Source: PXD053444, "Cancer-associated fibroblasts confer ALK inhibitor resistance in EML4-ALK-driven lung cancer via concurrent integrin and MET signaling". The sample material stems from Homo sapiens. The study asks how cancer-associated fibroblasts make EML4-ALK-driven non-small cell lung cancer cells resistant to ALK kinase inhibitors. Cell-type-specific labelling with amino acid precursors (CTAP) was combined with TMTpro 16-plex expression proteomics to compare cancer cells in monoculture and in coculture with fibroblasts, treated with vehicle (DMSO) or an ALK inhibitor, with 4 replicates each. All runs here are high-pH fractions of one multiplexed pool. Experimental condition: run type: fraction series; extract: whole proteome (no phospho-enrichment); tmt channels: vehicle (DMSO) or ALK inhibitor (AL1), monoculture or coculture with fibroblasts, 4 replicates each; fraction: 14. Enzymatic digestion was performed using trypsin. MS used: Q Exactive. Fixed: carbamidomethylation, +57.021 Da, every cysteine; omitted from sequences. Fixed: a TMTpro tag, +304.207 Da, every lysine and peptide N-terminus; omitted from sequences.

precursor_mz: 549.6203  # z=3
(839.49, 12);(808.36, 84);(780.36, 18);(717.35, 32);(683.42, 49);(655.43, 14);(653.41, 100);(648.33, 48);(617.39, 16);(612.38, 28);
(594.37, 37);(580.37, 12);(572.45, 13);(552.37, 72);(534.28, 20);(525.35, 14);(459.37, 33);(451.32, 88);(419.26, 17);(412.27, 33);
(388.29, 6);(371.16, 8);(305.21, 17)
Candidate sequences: {"NDNCWTTK": "99%"}
Modified residues: only the fixed ones | Molecular formula: C58[13C]14H113N15[15N]4O22S | Calculated monoisotopic mass: 1645.8379 Da | Matched intensity: 62% | Backbone bonds with an ion: 7 of 7 | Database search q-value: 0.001
Peak annotations:
- y1, 451.32
- y2, 552.37
- y3, 653.41
- y4, 839.49
- b1, 419.26
- b2, 534.28
- b3, 648.33
- b4, 808.36
- a4, 780.36
- tag ion, 305.21